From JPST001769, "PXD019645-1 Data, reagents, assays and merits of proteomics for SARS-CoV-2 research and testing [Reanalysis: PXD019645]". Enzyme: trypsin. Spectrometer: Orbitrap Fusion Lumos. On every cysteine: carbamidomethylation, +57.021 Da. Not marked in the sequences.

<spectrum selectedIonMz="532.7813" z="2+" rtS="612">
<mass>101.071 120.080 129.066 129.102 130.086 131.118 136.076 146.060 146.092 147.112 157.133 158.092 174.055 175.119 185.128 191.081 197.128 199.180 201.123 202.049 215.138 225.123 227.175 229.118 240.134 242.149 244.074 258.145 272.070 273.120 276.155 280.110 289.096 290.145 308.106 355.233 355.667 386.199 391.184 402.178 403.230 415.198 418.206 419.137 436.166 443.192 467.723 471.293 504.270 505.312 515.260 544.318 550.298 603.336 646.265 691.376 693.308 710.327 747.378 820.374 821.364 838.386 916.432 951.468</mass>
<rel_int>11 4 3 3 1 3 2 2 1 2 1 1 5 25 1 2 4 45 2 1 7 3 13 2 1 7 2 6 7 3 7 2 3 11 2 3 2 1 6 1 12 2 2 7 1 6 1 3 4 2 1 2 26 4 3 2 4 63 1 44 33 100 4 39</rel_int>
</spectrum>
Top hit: ILQCFLDR
Probability correct: 0.99
Not ruled out: -
Chemical formula: C47H77N13O13S | Monoisotopic mass: 1063.5485 Da | Precursor error: -0.4 ppm | Backbone bonds with an ion: 7 of 7 | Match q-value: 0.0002 | Observed mass: 1063.548 Da
Matched peaks:
* 175.119 = y1
* 290.145 = y2
* 403.230 = y3
* 550.298 = y4
* 710.327 = y5
* 355.667 = y5^2+
* 838.386 = y6
* 951.468 = y7
* 227.175 = b2
* 355.233 = b3
* 515.260 = b4
* 158.092 = y1-NH3
* 273.120 = y2-NH3
* 386.199 = y3-NH3
* 820.374 = y6-H2O
* 821.364 = y6-NH3
* 467.723 = y7-NH3^2+
* 199.180 = a2
* 201.123 = internal LD-CO
* 229.118 = internal LD
* 242.149 = internal LQ
* 280.110 = internal CF-CO
* 289.096 = internal QC
* 308.106 = internal CF
* 402.178 = internal LQC
* 436.166 = internal QCF
* 101.071 = immonium Q
* 120.080 = immonium F